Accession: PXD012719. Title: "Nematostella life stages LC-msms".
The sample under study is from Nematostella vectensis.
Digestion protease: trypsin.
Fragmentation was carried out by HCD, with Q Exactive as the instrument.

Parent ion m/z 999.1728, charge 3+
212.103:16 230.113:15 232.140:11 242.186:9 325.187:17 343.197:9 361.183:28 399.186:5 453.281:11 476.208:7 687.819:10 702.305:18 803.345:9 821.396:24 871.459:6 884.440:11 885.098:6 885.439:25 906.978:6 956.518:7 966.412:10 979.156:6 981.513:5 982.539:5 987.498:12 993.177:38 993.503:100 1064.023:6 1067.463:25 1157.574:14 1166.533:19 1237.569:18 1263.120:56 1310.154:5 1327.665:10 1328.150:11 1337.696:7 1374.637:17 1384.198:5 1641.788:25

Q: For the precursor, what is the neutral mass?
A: Multiplying (m/z − 1.00728) by 3 gives a neutral mass of 2994.497 Da.

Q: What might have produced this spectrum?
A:
1. QTIKPDSVVEEKPGIHAVTYTPEDEGR: very high

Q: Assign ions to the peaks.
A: y(2) at 232.140 | y(3) at 361.183 | y(4) at 476.208 | y(6) at 702.305 | y(7) at 803.345 | y(8) at 966.412 | y(9) at 1067.463 | y(10) at 1166.533 | y(11) at 1237.569 | y(12) at 1374.637 | y(12)(2+) at 687.819 | y(15) at 1641.788 | y(15)(2+) at 821.396 | y(16)(2+) at 885.439 | y(19)(2+) at 1064.023 | y(23)(2+) at 1263.120 | b(2) at 230.113 | b(3) at 343.197 | b(2)-18 at 212.103 | b(3)-18 at 325.187 | b(4)-18 at 453.281 | b(12)-17 at 1337.696 | b(16)-17(2+) at 871.459 | b(17)-17(2+) at 906.978 | b(18)-17(2+) at 956.518 | precursor-17(3+) at 993.503 | internal IK at 242.186 | internal PDSV at 399.186

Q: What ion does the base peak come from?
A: The ion observed at m/z 993.503 is precursor-17(3+). It represents the whole peptide after loss of ammonia.